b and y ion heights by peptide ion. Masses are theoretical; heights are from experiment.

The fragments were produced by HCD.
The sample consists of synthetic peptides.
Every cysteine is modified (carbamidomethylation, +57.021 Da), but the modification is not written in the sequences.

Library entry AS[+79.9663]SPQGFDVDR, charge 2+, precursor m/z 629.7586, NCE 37
175.119	27	y1
290.146	7	y2
389.214	25	y3
418.698	2	y7(2+)
467.225	41	y8(2+)
504.241	15	y4
651.310	15	y5
708.331	100	y6
836.390	33	y7
933.442	47	y8
1020.474	3	y9

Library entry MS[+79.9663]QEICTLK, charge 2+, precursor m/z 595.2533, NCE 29
147.113	57	y1
260.197	18	y2
299.046	13	b2
361.245	28	y3
521.275	74	y4
634.359	80	y5
763.402	100	y6
891.460	18	y7
1058.459	12	y8

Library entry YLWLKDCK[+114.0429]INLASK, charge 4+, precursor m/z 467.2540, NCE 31
147.113	37	y1
234.145	58	y2
277.155	42	b2
305.182	70	y3
323.200	2	y6(2+)
418.266	39	y4
463.234	9	b3
468.594	3	y11(3+)
524.284	4	y8(2+)
530.620	11	y12(3+)
532.309	64	y5
581.798	8	y9(2+)
611.308	5	b8(2+)
645.393	38	y6
645.845	63	y10(2+)
702.387	100	y11(2+)
795.427	18	y12(2+)
819.440	3	b6
887.531	3	y7
1047.562	3	y8
1162.589	10	y9